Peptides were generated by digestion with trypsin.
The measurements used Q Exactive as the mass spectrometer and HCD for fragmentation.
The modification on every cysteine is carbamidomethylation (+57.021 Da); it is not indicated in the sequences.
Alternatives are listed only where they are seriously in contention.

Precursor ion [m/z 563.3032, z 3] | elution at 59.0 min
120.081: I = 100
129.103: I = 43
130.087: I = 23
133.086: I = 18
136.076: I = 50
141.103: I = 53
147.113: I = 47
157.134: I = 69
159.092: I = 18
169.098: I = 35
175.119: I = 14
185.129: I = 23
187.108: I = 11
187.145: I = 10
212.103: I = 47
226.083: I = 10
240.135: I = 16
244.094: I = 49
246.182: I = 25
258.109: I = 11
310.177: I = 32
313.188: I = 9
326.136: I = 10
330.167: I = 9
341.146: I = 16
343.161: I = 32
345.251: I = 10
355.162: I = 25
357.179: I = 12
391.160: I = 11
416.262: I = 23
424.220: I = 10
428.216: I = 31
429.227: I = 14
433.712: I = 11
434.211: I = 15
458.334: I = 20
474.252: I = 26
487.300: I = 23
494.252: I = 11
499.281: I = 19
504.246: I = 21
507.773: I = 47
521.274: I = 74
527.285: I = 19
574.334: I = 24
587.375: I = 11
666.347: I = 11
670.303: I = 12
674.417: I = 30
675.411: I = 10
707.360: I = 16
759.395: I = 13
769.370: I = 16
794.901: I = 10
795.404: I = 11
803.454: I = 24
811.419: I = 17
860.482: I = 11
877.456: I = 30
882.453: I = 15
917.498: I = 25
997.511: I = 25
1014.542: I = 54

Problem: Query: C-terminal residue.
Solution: K = lysine.

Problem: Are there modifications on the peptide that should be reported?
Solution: No, none to report.

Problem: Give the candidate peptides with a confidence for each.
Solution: AIQDVFPNESELVVK (secure)

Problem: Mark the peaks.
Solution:
120.08,immonium F
129.10,y1-H2O+
130.09,y1-NH3+
147.11,y1+
157.13,a2+
185.13,b2+
246.18,y2+
313.19,b3+
330.17,int(SEL)
341.15,int(PNE)
343.16,int(QDV)
345.25,y3+
357.18,int(IQD)
428.22,b4+
458.33,y4+
527.29,b5+
587.38,y5+
670.30,int(PNESEL)
674.42,y6+
803.45,y7+
917.50,y8+
1014.54,y9+

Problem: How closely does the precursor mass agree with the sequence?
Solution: Referenced to the computed m/z of 563.3016, the error is +2.9 ppm.

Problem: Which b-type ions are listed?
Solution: b2, b3, b4 and b5.